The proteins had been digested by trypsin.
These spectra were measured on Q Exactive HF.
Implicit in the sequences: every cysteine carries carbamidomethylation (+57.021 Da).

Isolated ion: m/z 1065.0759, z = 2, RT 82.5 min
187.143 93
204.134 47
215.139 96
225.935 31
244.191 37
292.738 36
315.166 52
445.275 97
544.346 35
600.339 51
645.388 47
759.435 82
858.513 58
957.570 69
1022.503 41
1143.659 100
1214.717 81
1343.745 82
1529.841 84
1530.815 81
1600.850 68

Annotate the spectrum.
a2 (187.143), y2 (204.134), b2 (215.139), y3-NH3 (315.166), y4 (445.275), y5 (544.346), b6 (600.339), y6 (645.388), y7 (759.435), y8 (858.513), y9 (957.570), y11 (1143.659), y12 (1214.717), y13 (1343.745), y15 (1529.841), y16 (1600.850)

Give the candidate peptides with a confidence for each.
TIVTNAGEEASVVVNTVLQGK
Confidence in the match: 99%

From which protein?
Chaperonin GroEL (groL, A0A0X8P2I1, Alcaligenes xylosoxydans), residues 453 to 473.

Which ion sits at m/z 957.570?
It is y9 at m/z 957.570: the last 9 residues (VVNTVLQGK), charge 1+.

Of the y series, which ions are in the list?
y2, y4, y5, y6, y7, y8, y9, y11, y12, y13, y15 and y16.

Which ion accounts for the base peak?
The signal at m/z 1143.659 is annotated y11: the last 11 residues (SVVVNTVLQGK), charge 1+.